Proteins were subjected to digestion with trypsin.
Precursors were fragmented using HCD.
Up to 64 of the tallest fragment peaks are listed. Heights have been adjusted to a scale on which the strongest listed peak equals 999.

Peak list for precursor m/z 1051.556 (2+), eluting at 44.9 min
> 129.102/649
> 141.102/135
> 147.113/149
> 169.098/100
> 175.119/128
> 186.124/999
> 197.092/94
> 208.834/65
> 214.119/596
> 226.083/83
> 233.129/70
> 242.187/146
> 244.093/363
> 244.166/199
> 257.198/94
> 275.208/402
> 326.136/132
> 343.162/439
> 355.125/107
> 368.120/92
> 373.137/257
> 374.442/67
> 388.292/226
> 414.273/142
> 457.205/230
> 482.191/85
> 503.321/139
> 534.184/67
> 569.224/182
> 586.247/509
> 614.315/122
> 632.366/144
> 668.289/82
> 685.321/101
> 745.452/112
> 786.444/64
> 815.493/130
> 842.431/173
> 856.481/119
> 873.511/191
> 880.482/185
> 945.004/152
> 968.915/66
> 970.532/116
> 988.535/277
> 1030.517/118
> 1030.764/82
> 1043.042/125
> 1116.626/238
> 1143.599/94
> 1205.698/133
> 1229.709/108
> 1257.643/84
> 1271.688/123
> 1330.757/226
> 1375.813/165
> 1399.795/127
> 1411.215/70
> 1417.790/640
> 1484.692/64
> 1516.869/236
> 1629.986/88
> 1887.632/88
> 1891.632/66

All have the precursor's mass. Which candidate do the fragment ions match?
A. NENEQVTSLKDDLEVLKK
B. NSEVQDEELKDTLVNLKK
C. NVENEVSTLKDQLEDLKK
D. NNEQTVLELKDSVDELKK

C; NVENEVSTLKDQLEDLKK. Matched b and y ions by option: 4 for A, 3 for B, 20 for C and 4 for D.

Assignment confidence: high, 99%
Peak identities:
- y1, 147.113
- y2, 275.208
- y3, 388.292
- y4, 503.321
- y5, 632.366
- y6, 745.452
- y7, 873.511
- y8, 988.535
- y9, 1116.626
- y10, 1229.709
- y11, 1330.757
- y12, 1417.790
- y13, 1516.869
- y15++, 880.482
- y16++, 945.004
- b2, 214.119
- b3, 343.162
- b4, 457.205
- b5, 586.247
- b6, 685.321
- y1-H2O, 129.102
- y2-H2O, 257.198
- y7-NH3, 856.481
- y8-H2O, 970.532
- y12-H2O, 1399.795
- b2-NH3, 197.092
- b3-NH3, 326.136
- b5-NH3, 569.224
- b6-NH3, 668.289
- a2, 186.124
- prec-NH3++, 1043.042
- int. EN-H2O, 226.083
- int. LK, 242.187
- int. EN, 244.093
- int. ENE-H2O, 355.125
- int. ENE, 373.137